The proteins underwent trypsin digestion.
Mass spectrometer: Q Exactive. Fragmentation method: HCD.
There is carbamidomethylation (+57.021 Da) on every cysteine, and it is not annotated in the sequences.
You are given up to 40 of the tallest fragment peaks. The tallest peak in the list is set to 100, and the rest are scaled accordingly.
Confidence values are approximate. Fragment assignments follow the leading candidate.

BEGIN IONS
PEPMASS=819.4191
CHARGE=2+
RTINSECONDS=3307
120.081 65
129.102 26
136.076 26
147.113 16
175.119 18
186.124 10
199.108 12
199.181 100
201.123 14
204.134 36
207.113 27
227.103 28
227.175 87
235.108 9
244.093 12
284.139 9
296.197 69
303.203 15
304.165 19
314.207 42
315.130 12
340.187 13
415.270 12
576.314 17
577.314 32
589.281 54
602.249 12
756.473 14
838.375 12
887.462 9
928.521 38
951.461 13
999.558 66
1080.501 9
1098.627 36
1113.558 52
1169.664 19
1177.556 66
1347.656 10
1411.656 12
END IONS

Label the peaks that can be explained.
120.081: immonium F | 129.102: y1-H2O | 147.113: y1 | 186.124: y2-H2O | 199.108: internal PE-CO | 199.181: a2 | 201.123: internal LS | 204.134: y2 | 207.113: internal SF-CO | 227.103: internal PE | 227.175: b2 | 235.108: internal SF | 296.197: b3-H2O | 303.203: y3 | 314.207: b3 | 340.187: internal PEI | 576.314: y5 | 589.281: y10++ | 602.249: internal PEIM(ox)D | 838.375: y7 | 887.462: y8-CH4SO | 951.461: y8 | 1080.501: y9 | 1113.558: y10-CH4SO | 1177.556: y10 | 1347.656: y12-CH4SO | 1411.656: y12

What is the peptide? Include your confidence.
- LLSFPEIM(ox)DSWVGK (secure)

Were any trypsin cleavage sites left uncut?
No.

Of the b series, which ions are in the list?
b2 and b3.

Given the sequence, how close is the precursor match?
The m/z calculates to 819.4158, so the error is +4.0 ppm.